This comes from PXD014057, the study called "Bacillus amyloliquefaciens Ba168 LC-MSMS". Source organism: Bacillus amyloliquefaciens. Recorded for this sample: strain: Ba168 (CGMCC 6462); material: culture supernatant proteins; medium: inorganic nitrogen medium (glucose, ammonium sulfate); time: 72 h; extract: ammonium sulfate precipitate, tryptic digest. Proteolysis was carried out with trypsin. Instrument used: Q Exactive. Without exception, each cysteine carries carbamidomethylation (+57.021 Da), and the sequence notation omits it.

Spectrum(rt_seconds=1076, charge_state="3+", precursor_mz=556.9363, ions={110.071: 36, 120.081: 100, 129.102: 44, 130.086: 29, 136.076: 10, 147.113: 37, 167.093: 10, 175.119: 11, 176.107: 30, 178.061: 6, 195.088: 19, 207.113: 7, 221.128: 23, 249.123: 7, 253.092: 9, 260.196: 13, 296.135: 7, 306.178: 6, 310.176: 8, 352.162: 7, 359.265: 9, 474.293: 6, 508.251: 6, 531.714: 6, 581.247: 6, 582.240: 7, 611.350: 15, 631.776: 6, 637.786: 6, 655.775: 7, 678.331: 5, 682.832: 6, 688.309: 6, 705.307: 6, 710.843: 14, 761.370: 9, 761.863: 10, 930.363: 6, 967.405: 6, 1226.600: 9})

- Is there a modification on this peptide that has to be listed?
  No modification to report.

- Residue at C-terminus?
  Lysine, symbol K.

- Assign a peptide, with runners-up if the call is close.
    FTGHNEEDKHDVLK, confident

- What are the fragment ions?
  110.071: H immonium; 120.081: F immonium; 129.102: y1-18; 130.086: y1-17; 147.113: y1; 167.093: internal GH-28; 195.088: internal GH; 221.128: a2; 249.123: b2; 253.092: internal HD; 260.196: y2; 296.135: internal TGH; 306.178: y5^2+; 352.162: internal HDV; 359.265: y3; 474.293: y4; 611.350: y5; 655.775: b11^2+; 705.307: b12^2+; 710.843: y12^2+; 761.370: y13^2+; 930.363: b8; 1226.600: y10

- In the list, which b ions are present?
  b2, b8, b11 and b12.

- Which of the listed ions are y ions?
  y1, y2, y3, y4, y5, y10, y12 and y13.

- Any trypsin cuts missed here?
  Missed sites: 1, after K9.